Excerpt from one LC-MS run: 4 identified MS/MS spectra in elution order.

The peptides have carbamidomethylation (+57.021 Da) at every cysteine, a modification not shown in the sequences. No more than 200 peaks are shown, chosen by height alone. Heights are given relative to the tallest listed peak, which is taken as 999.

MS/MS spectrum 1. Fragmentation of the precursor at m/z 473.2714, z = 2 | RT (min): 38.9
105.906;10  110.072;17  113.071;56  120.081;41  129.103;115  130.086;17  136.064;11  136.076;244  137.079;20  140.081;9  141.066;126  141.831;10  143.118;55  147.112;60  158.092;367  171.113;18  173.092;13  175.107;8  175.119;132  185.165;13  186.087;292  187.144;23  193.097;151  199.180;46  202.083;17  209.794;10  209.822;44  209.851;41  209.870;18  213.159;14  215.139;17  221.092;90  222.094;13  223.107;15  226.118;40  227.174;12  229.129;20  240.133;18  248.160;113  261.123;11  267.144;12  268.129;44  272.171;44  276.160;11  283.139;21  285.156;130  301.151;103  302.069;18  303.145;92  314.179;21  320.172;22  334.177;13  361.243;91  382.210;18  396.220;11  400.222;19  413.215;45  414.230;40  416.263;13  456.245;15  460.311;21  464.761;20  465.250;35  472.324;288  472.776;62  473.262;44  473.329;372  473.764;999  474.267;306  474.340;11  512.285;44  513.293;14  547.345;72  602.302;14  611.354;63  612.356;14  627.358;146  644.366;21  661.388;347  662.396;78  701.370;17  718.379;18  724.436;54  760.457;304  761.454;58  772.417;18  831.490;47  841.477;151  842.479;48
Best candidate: NAVNSVITK (almost certain)
Molecular formula: C40H72N12O14
Monoisotopic mass: 944.5291 Da
Cleavages seen: 8 of 8
Protein: Amino acid ABC transporter substrate-binding protein (BSQ50_11600, A0A3Q8CHY2)
Fragment matches:
  129.103 y1-H2O
  130.086 y1-NH3
  143.118 int(AV-CO)
  147.112 y1
  158.092 a2
  171.113 int(AV)
  185.165 int(VI-CO)
  186.087 b2
  187.144 int(IT-CO)
  202.083 int(NS)
  213.159 int(VI)
  215.139 int(IT)
  248.160 y2
  267.144 b3-H2O
  268.129 b3-NH3
  283.139 int(VNS-H2O)
  285.156 b3
  301.151 int(VNS)
  361.243 y3
  400.222 int(VNSV)
  460.311 y4
  464.761 p-NH3++
  547.345 y5
  644.366 y6-NH3
  661.388 y6
  662.396 y6 isotope
  760.457 y7
  761.454 y7 isotope
  831.490 y8
Apparently also in the isolation window: GYLVVHEK [z=2] - b2 221.092, b3 334.177, y3 413.215, y4 512.285, y5 611.354, y6 724.436

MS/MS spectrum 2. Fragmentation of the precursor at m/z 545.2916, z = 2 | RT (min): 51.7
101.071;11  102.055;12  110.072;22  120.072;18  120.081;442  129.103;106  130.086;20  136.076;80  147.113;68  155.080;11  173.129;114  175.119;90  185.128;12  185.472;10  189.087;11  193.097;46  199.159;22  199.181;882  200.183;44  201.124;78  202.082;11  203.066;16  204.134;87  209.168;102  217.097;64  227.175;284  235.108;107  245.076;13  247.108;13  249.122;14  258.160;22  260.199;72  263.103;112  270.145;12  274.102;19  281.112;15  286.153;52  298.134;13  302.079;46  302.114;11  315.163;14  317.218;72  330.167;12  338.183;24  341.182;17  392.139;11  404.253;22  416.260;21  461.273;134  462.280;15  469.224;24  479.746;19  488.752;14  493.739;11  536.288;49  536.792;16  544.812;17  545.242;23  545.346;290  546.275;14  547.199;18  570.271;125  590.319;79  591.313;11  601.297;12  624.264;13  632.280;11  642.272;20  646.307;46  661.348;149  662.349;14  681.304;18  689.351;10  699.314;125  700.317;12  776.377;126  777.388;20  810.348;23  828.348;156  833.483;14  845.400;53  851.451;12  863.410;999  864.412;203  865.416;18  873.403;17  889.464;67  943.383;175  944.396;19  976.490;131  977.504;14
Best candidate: LLSDAEGSLGK (almost certain)
Molecular formula: C46H80N12O18
Monoisotopic mass: 1088.5714 Da
Cleavages seen: 10 of 10
Protein: 2-Cys peroxiredoxin (BSQ49_00585, A0A3Q8CER3)
Fragment matches:
  102.055 E immonium
  129.103 y1-H2O
  130.086 y1-NH3
  147.113 y1
  173.129 int(LS-CO)
  199.181 a2
  200.183 a2 isotope
  201.124 int(LS)
  203.066 int(SD)
  204.134 y2
  209.168 b2-H2O
  227.175 b2
  274.102 int(SDA)
  317.218 y3
  404.253 y4
  461.273 y5
  462.280 y5 isotope
  479.746 y10-H2O++
  488.752 y10++
  536.288 p-H2O++
  536.792 p-H2O++ isotope
  590.319 y6
  661.348 y7
  662.349 y7 isotope
  776.377 y8
  777.388 y8 isotope
  845.400 y9-H2O
  863.410 y9
  864.412 y9 isotope
  865.416 y9 2nd isotope
  976.490 y10
Apparently also in the isolation window: FDEETMYR [z=2] - y1 175.119, b2 263.103, y2 338.183, y3 469.224, y4 570.271, y5 699.314, y7 943.383

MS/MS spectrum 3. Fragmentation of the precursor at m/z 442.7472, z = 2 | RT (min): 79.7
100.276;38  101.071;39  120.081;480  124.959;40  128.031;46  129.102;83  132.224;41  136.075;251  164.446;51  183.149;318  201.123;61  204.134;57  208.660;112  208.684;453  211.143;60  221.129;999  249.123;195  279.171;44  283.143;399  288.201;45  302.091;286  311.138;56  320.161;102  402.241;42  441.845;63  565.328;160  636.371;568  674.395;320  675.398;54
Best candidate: TFAFTLGK (highly likely)
Molecular formula: C43H65N9O11
Monoisotopic mass: 883.4804 Da
Cleavages seen: 3 of 7
Protein: tRNA (Adenosine(37)-N6)-threonylcarbamoyltransferase complex dimerization subunit type 1 TsaB (BSQ49_02955, A0A3S6QN41)
Fragment matches:
  120.081 F immonium
  129.102 y1-H2O
  201.123 y4-NH3++
  204.134 y2
  221.129 a2
  249.123 b2
  320.161 b3
  636.371 y6

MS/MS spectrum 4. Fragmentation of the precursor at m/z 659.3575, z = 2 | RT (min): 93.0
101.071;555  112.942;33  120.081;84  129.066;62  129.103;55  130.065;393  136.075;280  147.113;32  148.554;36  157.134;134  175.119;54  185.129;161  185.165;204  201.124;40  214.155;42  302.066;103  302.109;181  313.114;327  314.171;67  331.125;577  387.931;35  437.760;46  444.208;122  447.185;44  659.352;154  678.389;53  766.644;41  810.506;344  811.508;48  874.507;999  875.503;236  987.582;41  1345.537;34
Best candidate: DSQIPVLM[Oxidation]LSAK (highly likely)
Molecular formula: C57H100N14O19S
Monoisotopic mass: 1316.7010 Da
Cleavages seen: 4 of 11
Fragment matches:
  101.071 Q immonium
  129.103 y1-H2O
  147.113 y1
  201.124 y2-NH3
  313.114 b3-H2O
  331.125 b3
  437.760 y8++
  444.208 b4
  678.389 y6
  810.506 y8-CH4SO
  811.508 y8-CH4SO isotope
  874.507 y8
  875.503 y8 isotope
  987.582 y9

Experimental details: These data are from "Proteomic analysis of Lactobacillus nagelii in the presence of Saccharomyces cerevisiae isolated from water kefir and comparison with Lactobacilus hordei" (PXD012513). Label-free proteomics of water kefir lactic acid bacteria (Lactobacillus nagelii and Lactobacillus hordei) grown alone or in co-culture with Saccharomyces cerevisiae, to predict metabolic exchange between bacteria and yeast. Cultures were grown in water kefir medium for 10 h in triplicate; this dataset holds a single-culture L. hordei run. Recorded for this sample: organism: Liquorilactobacillus hordei; strain: TMW 1.1822; material: whole culture cells; treatment: none (single culture); time: 10 hour; medium: water kefir medium. Protease used: trypsin. Instrument and fragmentation method: Q Exactive HF, HCD.